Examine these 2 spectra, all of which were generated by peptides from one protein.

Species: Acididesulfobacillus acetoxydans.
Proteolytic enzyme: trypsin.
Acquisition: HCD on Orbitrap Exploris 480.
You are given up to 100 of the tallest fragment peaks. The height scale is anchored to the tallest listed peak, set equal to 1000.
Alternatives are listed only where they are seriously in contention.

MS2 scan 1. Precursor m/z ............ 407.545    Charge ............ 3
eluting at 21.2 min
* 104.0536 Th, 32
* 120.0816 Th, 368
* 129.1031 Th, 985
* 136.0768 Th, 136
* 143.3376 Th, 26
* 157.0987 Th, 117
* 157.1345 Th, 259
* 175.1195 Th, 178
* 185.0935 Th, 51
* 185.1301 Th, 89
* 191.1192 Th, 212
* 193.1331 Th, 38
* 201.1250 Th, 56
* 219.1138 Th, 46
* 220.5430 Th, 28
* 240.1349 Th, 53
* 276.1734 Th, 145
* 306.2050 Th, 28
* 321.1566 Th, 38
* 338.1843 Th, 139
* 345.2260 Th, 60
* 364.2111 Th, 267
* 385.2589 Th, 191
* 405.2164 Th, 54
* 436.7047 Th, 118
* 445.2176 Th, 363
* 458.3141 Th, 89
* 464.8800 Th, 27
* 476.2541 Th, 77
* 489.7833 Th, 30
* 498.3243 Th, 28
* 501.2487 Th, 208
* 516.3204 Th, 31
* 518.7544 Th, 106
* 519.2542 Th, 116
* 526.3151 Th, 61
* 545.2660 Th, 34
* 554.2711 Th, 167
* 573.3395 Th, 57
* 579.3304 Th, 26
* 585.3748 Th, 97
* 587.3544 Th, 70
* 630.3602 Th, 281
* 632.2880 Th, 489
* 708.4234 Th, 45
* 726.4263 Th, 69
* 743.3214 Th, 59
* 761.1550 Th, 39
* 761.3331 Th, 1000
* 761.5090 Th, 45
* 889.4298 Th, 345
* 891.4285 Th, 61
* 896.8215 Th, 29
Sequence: LAFKEMYYR - high, 99%
Assignments: imm(M) at 104.0536, imm(F) at 120.0816, imm(Y) at 136.0768, a2+ at 157.1345, y1+ at 175.1195, b2+ at 185.1301, internal AF-CO at 191.1192, internal AF at 219.1138, internal FK at 276.1734, y2-NH3+ at 321.1566, y2+ at 338.1843, internal FKE at 405.2164, y6-NH3++ at 436.7047, y6++ at 445.2176, internal AFKE at 476.2541, y3+ at 501.2487, y7++ at 518.7544, y7++ M+1 at 519.2542, y8-H2O++ at 545.2660, y8++ at 554.2711, y4+ at 632.2880, y5-H2O+ at 743.3214, y5+ at 761.3331, y6+ at 889.4298

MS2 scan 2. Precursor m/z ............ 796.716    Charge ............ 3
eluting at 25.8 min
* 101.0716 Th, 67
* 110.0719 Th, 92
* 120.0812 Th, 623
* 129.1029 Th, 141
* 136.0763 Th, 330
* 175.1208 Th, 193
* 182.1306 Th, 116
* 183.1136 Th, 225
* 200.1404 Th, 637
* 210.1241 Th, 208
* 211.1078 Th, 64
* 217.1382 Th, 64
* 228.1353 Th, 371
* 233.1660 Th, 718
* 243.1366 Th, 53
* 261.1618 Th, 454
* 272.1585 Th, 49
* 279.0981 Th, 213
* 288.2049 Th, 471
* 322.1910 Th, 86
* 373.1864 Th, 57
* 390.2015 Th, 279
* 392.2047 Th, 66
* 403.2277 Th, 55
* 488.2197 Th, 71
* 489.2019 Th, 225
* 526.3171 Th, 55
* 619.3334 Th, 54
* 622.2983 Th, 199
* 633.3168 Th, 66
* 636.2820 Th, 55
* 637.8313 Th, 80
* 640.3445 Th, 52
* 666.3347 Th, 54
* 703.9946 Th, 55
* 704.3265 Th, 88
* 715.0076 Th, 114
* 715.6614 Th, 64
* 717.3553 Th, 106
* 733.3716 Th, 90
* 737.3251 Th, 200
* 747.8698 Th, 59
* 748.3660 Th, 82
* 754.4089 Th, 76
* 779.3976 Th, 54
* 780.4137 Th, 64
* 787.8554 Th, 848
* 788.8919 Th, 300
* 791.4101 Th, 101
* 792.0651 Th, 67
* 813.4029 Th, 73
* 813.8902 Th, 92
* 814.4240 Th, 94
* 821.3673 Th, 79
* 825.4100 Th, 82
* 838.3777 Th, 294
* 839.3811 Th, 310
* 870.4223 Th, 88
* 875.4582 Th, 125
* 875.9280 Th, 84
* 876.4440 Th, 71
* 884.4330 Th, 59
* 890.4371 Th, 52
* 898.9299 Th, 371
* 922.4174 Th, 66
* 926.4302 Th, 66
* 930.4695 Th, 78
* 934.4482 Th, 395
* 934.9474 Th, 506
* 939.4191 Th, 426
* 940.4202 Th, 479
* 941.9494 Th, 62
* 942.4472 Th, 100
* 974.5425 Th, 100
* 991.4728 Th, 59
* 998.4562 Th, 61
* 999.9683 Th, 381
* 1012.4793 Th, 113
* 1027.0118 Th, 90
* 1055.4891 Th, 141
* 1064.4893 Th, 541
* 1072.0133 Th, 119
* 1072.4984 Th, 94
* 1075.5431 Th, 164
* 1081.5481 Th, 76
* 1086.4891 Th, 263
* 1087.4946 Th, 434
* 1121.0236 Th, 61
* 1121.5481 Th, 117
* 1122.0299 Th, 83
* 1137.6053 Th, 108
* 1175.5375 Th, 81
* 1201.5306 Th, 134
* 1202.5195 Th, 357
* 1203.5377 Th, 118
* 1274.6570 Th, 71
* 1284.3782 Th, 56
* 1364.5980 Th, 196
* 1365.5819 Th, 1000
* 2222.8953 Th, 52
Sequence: FLEMAGNMGYHYVNKTEDIR - high, 99%
Assignments: imm(H) at 110.0719, imm(F) at 120.0812, imm(Y) at 136.0763, y1+ at 175.1208, a2+ at 233.1660, b2+ at 261.1618, y2+ at 288.2049, b3+ at 390.2015, y3+ at 403.2277, y5+ at 633.3168, y10++ at 637.8313, y12++ at 747.8698, y12++ M+1 at 748.3660, y13++ at 813.4029, y14++ at 870.4223, y7+ at 875.4582, y15++ at 898.9299, y16++ at 934.4482, y16++ M+1 at 934.9474, y8+ at 974.5425, y17-NH3++ at 991.4728, y17++ at 999.9683, y18-H2O++ at 1055.4891, y18++ at 1064.4893, y19++ at 1121.0236, y9+ at 1137.6053, y10+ at 1274.6570
Probably co-isolated: QVYDFTTDNGEFR, charge 2, m/z 796.35; its peaks: b2+ at 228.1353, y2+ at 322.1910, y5+ at 622.2983, y6+ at 737.3251, y7+ at 838.3777, y8+ at 939.4191, y9+ at 1086.4891

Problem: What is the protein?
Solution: FAD-dependent pyridine nucleotide-disulfide oxidoreductase (DEACI_0789, A0A8S0WHM5).

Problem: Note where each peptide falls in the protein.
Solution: FLEMAGNMGYHYVNKTEDIR (232-251), LAFKEMYYR (396-404).

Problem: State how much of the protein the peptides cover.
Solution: 29 of 425 amino acid residues (7%).